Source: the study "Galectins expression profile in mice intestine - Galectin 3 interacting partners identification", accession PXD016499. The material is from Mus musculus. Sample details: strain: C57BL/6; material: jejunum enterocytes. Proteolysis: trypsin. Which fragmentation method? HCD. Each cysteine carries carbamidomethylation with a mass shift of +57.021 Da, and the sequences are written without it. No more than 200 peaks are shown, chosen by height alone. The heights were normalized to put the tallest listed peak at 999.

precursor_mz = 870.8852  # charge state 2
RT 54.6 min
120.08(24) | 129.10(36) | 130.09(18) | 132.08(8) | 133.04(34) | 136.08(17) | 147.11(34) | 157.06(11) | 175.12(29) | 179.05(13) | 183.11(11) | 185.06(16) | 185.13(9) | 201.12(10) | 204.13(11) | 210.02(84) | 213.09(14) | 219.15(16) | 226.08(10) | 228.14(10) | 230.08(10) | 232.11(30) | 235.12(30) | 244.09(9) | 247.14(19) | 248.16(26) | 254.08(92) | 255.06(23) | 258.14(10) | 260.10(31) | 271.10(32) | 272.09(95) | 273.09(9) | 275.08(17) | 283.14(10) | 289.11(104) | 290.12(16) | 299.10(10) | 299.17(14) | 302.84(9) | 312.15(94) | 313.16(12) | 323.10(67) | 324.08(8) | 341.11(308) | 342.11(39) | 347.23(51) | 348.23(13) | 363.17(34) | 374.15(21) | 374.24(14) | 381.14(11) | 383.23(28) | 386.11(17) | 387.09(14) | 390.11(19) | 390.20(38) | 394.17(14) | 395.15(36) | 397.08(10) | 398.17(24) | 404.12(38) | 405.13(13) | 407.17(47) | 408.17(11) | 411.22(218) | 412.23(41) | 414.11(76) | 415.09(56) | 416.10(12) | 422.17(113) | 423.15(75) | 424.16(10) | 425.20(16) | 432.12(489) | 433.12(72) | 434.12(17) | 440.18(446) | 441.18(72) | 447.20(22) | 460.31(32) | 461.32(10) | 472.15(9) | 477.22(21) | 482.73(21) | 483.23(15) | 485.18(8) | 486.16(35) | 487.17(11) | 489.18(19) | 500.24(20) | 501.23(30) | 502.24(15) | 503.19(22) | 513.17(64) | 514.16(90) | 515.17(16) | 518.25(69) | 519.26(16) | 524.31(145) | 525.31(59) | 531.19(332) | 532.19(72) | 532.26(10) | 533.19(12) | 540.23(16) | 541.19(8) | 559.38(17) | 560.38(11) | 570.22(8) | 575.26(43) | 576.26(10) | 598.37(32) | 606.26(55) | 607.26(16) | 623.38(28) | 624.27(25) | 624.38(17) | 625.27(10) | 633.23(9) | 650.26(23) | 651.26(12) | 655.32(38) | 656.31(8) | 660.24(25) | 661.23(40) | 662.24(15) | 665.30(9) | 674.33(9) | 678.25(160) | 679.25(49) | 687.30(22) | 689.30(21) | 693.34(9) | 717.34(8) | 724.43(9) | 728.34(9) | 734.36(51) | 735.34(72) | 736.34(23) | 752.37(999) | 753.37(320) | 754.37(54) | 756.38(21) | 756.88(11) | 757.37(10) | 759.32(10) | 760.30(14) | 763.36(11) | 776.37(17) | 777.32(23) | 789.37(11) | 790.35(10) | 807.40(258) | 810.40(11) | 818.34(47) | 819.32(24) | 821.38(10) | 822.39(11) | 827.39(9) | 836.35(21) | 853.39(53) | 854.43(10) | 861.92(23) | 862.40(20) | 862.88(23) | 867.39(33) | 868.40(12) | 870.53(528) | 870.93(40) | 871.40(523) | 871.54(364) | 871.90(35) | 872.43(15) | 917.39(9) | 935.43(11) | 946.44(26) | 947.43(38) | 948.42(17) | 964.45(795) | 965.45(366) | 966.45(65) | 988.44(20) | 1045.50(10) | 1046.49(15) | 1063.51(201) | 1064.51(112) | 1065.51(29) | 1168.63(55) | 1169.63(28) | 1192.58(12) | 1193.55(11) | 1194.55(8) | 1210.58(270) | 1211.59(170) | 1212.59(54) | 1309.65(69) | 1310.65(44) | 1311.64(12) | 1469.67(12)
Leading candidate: (ac)-DNCVFVPDPHQNEK (unlikely, 35%)
Ions assigned: 120.08 -> F immonium, 129.10 -> y1-H2O+, 130.09 -> y1-NH3+, 133.04 -> C(cam) immonium, 147.11 -> y1+, 213.09 -> int. PD, 219.15 -> int. VF-CO, 232.11 -> int. CV-CO, 235.12 -> int. PH, 244.09 -> a2+, 247.14 -> int. VF, 254.08 -> b2-H2O+, 255.06 -> b2-NH3+, 258.14 -> y2-H2O+, 260.10 -> int. CV, 272.09 -> b2+, 273.09 -> b2+ iso1, 275.08 -> int. NC, 312.15 -> int. VPD, 313.16 -> int. VPD iso1, 363.17 -> int. PHQ, 374.15 -> int. NCV, 390.20 -> y3+, 404.12 -> a3+, 407.17 -> int. CVF, 408.17 -> int. CVF iso1, 414.11 -> b3-H2O+, 415.09 -> b3-NH3+, 416.10 -> b3-NH3+ iso1, 432.12 -> b3+, 433.12 -> b3+ iso1, 477.22 -> int. PHQN, 482.73 -> y8++, 483.23 -> y8++ iso1, 500.24 -> y4-H2O+, 501.23 -> y4-NH3+, 503.19 -> a4+, 513.17 -> b4-H2O+, 514.16 -> b4-NH3+, 515.17 -> b4-NH3+ iso1, 518.25 -> y4+, 519.26 -> y4+ iso1, 531.19 -> b4+, 532.19 -> b4+ iso1, 532.26 -> y9++, 533.19 -> b4+ iso2, 575.26 -> int. PDPHQ, 576.26 -> int. PDPHQ iso1, 606.26 -> int. PHQNE, 607.26 -> int. PHQNE iso1, 650.26 -> a5+, 651.26 -> a5+ iso1, 655.32 -> y5+, 660.24 -> b5-H2O+, 661.23 -> b5-NH3+, 678.25 -> b5+, 679.25 -> b5+ iso1, 689.30 -> int. PDPHQN, 734.36 -> y6-H2O+, 735.34 -> y12++, 752.37 -> y6+, 753.37 -> y6+ iso1, 754.37 -> y6+ iso2, 759.32 -> b6-H2O+, 760.30 -> b6-NH3+, 777.32 -> b6+, 867.39 -> y7+, 868.40 -> y7+ iso1, 946.44 -> y8-H2O+, 964.45 -> y8+, 965.45 -> y8+ iso1, 966.45 -> y8+ iso2, 1045.50 -> y9-H2O+, 1046.49 -> y9-NH3+, 1063.51 -> y9+, 1064.51 -> y9+ iso1, 1065.51 -> y9+ iso2, 1193.55 -> y10-NH3+, 1194.55 -> y10-NH3+ iso1, 1210.58 -> y10+, 1211.59 -> y10+ iso1, 1212.59 -> y10+ iso2, 1309.65 -> y11+, 1310.65 -> y11+ iso1, 1469.67 -> y12+